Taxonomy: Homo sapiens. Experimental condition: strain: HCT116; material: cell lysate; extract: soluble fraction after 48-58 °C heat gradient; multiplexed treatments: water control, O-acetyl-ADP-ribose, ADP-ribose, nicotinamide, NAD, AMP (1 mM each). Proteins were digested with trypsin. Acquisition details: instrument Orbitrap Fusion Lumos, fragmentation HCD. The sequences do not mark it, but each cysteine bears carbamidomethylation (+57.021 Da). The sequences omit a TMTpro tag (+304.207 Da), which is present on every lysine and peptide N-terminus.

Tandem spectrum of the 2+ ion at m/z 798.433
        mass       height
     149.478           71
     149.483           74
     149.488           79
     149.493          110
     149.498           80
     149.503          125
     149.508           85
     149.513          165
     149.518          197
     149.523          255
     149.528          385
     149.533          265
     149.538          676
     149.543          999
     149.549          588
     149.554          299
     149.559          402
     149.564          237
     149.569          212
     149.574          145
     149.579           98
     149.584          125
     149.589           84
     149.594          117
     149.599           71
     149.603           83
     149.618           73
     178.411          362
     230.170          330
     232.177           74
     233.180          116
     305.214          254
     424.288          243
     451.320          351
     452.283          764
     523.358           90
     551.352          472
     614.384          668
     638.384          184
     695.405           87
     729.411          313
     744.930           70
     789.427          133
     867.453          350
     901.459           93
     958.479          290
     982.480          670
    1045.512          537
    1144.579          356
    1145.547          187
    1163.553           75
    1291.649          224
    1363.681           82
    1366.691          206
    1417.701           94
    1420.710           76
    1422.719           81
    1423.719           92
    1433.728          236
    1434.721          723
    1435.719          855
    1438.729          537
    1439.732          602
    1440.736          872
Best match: FVSGGDDYK
Est. probability: 99%
Alternatives: none
Modifications: only the fixed ones | Share of listed intensity explained: 34% | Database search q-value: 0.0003 | Taxon: Homo sapiens | Precursor neutral mass: 1594.851 Da
Peak labels: intact tag = 305.214 | a1 = 424.288 | y1 = 451.320 | b1 = 452.283 | a2 = 523.358 | b2 = 551.352 | y2 = 614.384 | b3 = 638.384 | b4 = 695.405 | y3 = 729.411 | parent-H2O²⁺ = 789.427 | b6 = 867.453 | y5 = 901.459 | y6 = 958.479 | b7 = 982.480 | y7 = 1045.512 | y8 = 1144.579 | b8 = 1145.547